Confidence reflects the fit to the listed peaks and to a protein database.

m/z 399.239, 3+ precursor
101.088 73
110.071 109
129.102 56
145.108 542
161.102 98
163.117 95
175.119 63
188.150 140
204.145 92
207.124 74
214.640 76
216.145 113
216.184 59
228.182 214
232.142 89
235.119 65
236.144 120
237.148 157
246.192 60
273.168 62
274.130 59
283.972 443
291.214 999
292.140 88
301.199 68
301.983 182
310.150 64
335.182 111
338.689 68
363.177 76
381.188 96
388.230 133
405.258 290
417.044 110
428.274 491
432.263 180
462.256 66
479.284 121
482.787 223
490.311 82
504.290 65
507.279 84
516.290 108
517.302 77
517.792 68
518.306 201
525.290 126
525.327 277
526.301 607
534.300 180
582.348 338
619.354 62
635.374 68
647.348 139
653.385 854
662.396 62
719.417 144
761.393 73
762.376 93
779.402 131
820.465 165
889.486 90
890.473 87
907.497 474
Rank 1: (+144.10)-STGK(+144.10)ENK(+144.10) - firm, 99%
PTMs: an iTRAQ 4-plex tag on the N-terminus, an iTRAQ 4-plex tag on K4 and an iTRAQ 4-plex tag on K7; Molecular formula: C42[13C]9H90N13[15N]3O16; Cleavages seen: 5 of 6; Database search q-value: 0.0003; Measured neutral mass: 1194.695 Da
Labelled peaks: y1 at 291.214; y2 at 405.258; y3 at 534.300; y5^2 at 432.263; y6^2 at 482.787; b1 at 232.142; y2-NH3 at 388.230; y3-H2O at 516.290; a1 at 204.145; cleaved tag at 145.108

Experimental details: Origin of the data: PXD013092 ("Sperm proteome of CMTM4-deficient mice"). The sample derives from Mus musculus. Conditions of this sample: material: sperm; itraq mix: Cmtm4 knockout and wild type. The enzyme used for digestion was trypsin. Instrument of acquisition: Q Exactive.